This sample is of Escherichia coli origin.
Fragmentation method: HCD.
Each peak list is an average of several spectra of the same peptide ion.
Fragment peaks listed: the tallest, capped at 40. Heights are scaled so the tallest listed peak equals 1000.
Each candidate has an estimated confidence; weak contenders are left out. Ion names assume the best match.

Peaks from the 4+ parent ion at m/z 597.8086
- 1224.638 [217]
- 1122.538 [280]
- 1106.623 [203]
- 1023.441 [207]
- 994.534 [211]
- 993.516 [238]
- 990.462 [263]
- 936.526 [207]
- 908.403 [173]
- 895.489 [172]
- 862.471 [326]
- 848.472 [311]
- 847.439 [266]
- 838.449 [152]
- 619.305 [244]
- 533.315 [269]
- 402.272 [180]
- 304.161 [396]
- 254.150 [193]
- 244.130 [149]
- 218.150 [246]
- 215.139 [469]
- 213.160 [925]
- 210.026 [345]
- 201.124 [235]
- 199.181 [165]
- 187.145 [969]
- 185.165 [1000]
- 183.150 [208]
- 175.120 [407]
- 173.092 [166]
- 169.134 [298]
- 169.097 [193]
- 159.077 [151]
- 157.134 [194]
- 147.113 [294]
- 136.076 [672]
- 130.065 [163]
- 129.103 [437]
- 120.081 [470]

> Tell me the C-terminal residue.
Lysine (K).

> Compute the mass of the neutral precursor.
Taking the proton mass 1.00728 off the m/z and then multiplying by 4 gives 2387.205 Da.

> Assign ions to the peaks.
129.10 [y1-18], 136.08 [imm. Y], 147.11 [y1], 185.17 [a2], 187.15 [internal TI-28], 201.12 [y2-17], 213.16 [b2], 215.14 [internal TI], 218.15 [y2], 402.27 [y4], 533.32 [y5], 862.47 [y8], 936.53 [b9], 990.46 [y18^2+], 993.52 [y9], 994.53 [y9 isotope], 1106.62 [b11], 1122.54 [y10]

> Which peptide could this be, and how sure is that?
VIVPVHYAGVAC[Carbamidomethyl]EMDTIMALAK
Assignment confidence: 0.99

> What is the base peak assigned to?
The m/z 185.165 peak is a2, meaning the first 2 residues (VI), charge 1+, minus CO.

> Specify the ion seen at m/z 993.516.
Ion y9 is the peak at m/z 993.516: the last 9 residues (MDTIMALAK), charge 1+.

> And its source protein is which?
dTDP-4-amino-4,6-dideoxygalactose transaminase (wecE, P27833), residues 122 to 143.